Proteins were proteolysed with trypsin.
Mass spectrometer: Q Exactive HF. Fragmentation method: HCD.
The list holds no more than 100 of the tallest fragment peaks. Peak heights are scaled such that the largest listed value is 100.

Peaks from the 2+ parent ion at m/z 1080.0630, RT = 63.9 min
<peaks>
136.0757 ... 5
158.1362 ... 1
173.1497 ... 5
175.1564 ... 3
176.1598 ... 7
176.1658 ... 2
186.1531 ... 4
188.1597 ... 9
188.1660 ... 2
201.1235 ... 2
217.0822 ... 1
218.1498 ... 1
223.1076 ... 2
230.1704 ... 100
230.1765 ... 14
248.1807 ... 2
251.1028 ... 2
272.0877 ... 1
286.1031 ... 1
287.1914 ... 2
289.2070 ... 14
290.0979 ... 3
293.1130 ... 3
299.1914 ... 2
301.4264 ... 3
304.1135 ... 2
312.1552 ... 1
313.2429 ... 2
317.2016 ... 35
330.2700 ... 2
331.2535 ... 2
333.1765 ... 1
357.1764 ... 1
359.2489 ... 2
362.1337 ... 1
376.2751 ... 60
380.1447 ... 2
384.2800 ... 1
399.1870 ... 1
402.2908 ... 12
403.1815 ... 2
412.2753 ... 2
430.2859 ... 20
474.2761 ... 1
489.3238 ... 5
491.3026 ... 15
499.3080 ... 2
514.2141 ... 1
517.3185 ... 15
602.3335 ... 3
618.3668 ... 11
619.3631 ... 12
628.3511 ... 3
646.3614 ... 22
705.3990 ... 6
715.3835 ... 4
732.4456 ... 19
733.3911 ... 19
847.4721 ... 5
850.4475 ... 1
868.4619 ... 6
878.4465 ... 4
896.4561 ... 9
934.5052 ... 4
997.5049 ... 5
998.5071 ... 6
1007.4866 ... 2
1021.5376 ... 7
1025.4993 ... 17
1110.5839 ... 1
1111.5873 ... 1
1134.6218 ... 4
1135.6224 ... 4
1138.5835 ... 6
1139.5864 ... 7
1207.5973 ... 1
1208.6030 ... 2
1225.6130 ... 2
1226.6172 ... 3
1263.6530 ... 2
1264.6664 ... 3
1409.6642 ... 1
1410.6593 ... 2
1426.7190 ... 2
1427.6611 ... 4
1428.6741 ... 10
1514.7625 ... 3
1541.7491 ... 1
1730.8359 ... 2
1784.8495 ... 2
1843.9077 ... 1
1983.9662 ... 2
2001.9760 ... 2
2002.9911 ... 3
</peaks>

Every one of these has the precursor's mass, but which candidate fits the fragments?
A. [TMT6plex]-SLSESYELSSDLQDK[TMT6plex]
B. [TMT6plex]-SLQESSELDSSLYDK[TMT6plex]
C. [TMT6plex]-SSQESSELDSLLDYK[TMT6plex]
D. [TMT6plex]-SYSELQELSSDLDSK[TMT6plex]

A = [TMT6plex]-SLSESYELSSDLQDK[TMT6plex]. How many b and y ions does each candidate match? 20 for A, 4 for B, 3 for C and 2 for D.

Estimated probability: 0.99
Ion assignments:
136.0757,immonium Y
201.1235,int LS
217.0822,int SE
223.1076,int SY-CO
230.1704,cleaved tag
251.1028,int SY
272.0877,int SSD-H2O
286.1031,int SES-H2O
289.2070,a1
290.0979,int SSD
293.1130,int YE
304.1135,int SES
317.2016,b1
357.1764,int DLQ
359.2489,y1-NH3
362.1337,int ESY-H2O
376.2751,y1
380.1447,int ESY
402.2908,a2
403.1815,int LSSD
412.2753,b2-H2O
430.2859,b2
474.2761,y2-NH3
489.3238,a3
491.3026,y2
499.3080,b3-H2O
517.3185,b3
602.3335,y3-NH3
618.3668,a4
619.3631,y3
628.3511,b4-H2O
646.3614,b4
705.3990,a5
715.3835,b5-H2O
732.4456,y4
733.3911,b5
847.4721,y5
868.4619,a6
878.4465,b6-H2O
896.4561,b6
934.5052,y6
997.5049,a7
998.5071,a7 iso1
1007.4866,b7-H2O
1021.5376,y7
1025.4993,b7
1110.5839,a8
1111.5873,a8 iso1
1134.6218,y8
1135.6224,y8 iso1
1138.5835,b8
1139.5864,b8 iso1
1207.5973,b9-H2O
1208.6030,b9-H2O iso1
1225.6130,b9
1226.6172,b9 iso1
1263.6530,y9
1409.6642,b11-H2O
1410.6593,b11-H2O iso1
1426.7190,y10
1427.6611,b11